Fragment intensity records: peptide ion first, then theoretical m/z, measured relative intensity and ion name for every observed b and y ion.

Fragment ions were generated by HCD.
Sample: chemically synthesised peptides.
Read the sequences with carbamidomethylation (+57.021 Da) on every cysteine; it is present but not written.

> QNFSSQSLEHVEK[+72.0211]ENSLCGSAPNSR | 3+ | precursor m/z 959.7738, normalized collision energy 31
```text
  688.337 100 (y7)
  473.247 74 (y4)
  243.109 41 (b2)
  544.284 28 (y5)
  631.316 26 (y6)
  175.119 14 (y1)
  390.177 13 (b3)
  477.209 11 (b4)
  1386.628 11 (b12)
  1257.586 8 (b11)
  779.332 6 (b7)
  1048.484 6 (y10)
  316.162 5 (y6 2+)
  262.151 5 (y2)
  958.935 4 (b16 2+)
  376.194 4 (y3)
  1203.037 4 (b21 2+)
  961.452 3 (y9)
  1049.995 2 (y18 2+)
  1015.477 2 (b17 2+)
  746.346 2 (y13 2+)
  579.762 2 (b10 2+)
  1985.898 2 (y17)
  692.300 2 (b6)
  892.416 2 (b8)
  524.746 2 (y10 2+)
  1124.003 1 (b19 2+)
  1158.517 1 (b10)
  993.453 1 (y17 2+)
```

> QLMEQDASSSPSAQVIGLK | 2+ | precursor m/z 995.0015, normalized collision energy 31
```text
  242.150 100 (b2)
  912.551 80 (y9)
  1173.647 70 (y12)
  1086.615 63 (y11)
  317.218 61 (y3)
  430.302 56 (y4)
  1359.711 42 (y14)
  373.190 41 (b3)
  999.583 40 (y10)
  529.371 37 (y5)
  1244.684 34 (y13)
  657.429 24 (y6)
  147.113 23 (y1)
  502.233 23 (b4)
  260.197 15 (y2)
  1487.770 15 (y15)
  1616.813 15 (y16)
  745.319 7 (b6)
  815.499 6 (y8)
  728.466 6 (y7)
  1747.853 5 (y17)
  744.389 3 (y15 2+)
  903.388 2 (b8)
  1077.452 2 (b10)
  500.295 2 (y10 2+)
  1559.701 2 (b15)
  587.327 1 (y12 2+)
```

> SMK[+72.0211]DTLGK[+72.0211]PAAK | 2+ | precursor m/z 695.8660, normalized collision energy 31
```text
  386.240 100 (y4)
  147.113 92 (y1)
  643.377 68 (y6)
  972.536 36 (y9)
  419.196 28 (b3)
  756.461 25 (y7)
  857.509 22 (y8)
  1172.652 17 (y10)
  218.150 14 (y2)
  1005.492 8 (b8)
  289.187 7 (y3)
  219.080 7 (b2)
  586.356 7 (y5)
  534.223 7 (b4)
  403.192 6 (b7 2+)
  805.376 5 (b7)
  586.830 4 (y10 2+)
  1173.582 3 (b10)
  1244.619 3 (b11)
  1102.545 2 (b9)
```

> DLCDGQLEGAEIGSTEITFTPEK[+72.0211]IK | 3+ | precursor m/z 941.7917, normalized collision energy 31
```text
  686.408 100 (y5)
  1035.572 41 (y8)
  934.524 37 (y7)
  1148.656 24 (y9)
  147.113 22 (y1)
  787.456 15 (y6)
  229.118 13 (b2)
  561.197 12 (b5)
  460.313 12 (y3)
  260.197 10 (y2)
  988.404 6 (b9)
  1522.800 5 (y13)
```

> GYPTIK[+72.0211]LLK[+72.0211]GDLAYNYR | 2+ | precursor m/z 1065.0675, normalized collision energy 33
```text
  971.458 100 (y8)
  1171.574 76 (y9)
  1284.658 72 (y10)
  1397.742 67 (y11)
  799.410 51 (y6)
  1597.858 50 (y12)
  175.119 18 (y1)
  615.289 16 (y4)
  686.326 15 (y5)
  914.437 13 (y7)
  338.182 13 (y2)
  452.225 11 (y3)
  1710.943 10 (y13)
  419.193 6 (b4)
  732.393 5 (b6)
  1811.990 4 (y14)
  532.277 4 (b5)
  845.477 4 (b7)
  318.145 4 (b3)
  221.092 3 (b2)
  955.025 3 (y15 2+)
  1158.677 2 (b9)
```